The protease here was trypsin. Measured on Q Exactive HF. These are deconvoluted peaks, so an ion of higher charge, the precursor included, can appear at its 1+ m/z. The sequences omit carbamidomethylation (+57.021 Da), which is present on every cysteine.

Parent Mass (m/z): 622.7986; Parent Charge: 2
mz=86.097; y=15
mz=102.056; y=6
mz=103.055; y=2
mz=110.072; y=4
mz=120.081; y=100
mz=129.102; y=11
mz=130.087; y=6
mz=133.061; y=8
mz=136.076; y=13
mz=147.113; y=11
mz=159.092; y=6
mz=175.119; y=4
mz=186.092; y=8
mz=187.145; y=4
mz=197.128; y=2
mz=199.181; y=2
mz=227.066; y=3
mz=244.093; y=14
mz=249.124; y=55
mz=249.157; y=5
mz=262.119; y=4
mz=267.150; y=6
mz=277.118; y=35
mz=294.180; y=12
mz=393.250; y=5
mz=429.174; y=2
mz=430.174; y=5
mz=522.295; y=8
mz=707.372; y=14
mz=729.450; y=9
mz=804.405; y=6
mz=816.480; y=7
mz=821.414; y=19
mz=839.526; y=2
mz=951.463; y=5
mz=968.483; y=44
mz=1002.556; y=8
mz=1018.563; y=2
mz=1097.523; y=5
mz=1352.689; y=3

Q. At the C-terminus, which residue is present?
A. K (lysine).

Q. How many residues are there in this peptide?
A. It contains 10 residues.

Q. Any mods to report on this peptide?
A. No, there is none to report.

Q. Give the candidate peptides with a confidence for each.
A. FEFNGQEVFK [99%]

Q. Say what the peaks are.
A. 147.113 -> y1, 294.180 -> y2, 393.250 -> y3, 522.295 -> y4, 707.372 -> y6, 821.414 -> y7, 968.483 -> y8, 1097.523 -> y9, 277.118 -> b2, 129.102 -> y1-H2O, 130.087 -> y1-NH3, 951.463 -> y8-NH3, 249.124 -> a2, 262.119 -> int(FN), 429.174 -> int(NGQE), 102.056 -> immonium E, 120.081 -> immonium F

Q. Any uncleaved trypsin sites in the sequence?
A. Count: 0.

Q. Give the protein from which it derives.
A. Tricalbin (SMACR_02980, A0A8S8ZX74), residues 1103 to 1112.

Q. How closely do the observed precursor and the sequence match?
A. A theoretical m/z of 622.8009 puts the error at -3.8 ppm.

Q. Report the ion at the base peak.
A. The peak at m/z 120.081 comes from immonium F, that is, the immonium ion of phenylalanine.